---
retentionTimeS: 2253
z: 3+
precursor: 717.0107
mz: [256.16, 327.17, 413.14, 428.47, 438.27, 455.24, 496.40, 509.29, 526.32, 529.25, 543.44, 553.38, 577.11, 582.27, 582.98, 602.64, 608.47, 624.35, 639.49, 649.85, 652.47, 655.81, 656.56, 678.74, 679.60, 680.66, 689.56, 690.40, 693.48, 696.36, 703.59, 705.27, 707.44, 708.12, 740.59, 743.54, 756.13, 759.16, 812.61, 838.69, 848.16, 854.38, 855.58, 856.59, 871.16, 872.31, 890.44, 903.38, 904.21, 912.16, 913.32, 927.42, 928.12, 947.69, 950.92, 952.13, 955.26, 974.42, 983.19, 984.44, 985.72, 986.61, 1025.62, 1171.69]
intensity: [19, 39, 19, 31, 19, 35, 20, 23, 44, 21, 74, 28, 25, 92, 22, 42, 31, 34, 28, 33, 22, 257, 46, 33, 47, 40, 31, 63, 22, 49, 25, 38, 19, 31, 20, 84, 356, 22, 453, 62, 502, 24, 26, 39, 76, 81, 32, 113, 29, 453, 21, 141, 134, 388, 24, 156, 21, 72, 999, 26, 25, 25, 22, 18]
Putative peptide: ALAAQALSIFGDHSDVM[+15.9949]AC[+57.0215]R (secure, 99%)
Chemical formula: C90H145N27O30S2
Calculated monoisotopic mass: 2148.0092 Da
Matched intensity: 67%
Cleavages seen: 10 of 19
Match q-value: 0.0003
Taxon: Anaerotignum neopropionicum
Peak assignments: [(652.47, "y5"), (854.38, "y7 +SD"), (582.27, "y10++ +GDH"), (756.13, "y13++ +SIF"), (812.61, "y14++ +L"), (848.16, "y15++ +A"), (912.16, "y16++ +Q"), (947.69, "y17++ +A"), (983.19, "y18++ +A"), (256.16, "b3 +ALA"), (327.17, "b4 +A"), (455.24, "b5 +Q"), (526.32, "b6 +A"), (986.61, "b10"), (872.31, "b17++"), (509.29, "b6-NH3"), (1025.62, "b11-H2O"), (655.81, "y11++ or y18+++"), (903.38, "y16-NH3++ or y16-H2O++")]

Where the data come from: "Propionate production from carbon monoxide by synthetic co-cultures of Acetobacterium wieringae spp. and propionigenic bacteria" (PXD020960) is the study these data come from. Species listed for the study: Acetobacterium wieringae and Anaerotignum neopropionicum DSM 3847. Sample conditions: strain: Acetobacterium wieringae strain JM + Anaerotignum neopropionicum DSM 3847; material: cell pellet; treatment: carbon monoxide with 20 mM acetate; medium: basal medium with 1 mM formate, 0.1 g/L yeast extract, 20 mM acetate, CO/N2/CO2 (50:30:20) headspace; time: day 4; extract: SDS lysate, in-gel trypsin digest; fraction: gel slice 1. The sample was digested using trypsin. Instrument: LTQ Orbitrap, CID. Fragment m/z values are accurate only to about 0.5.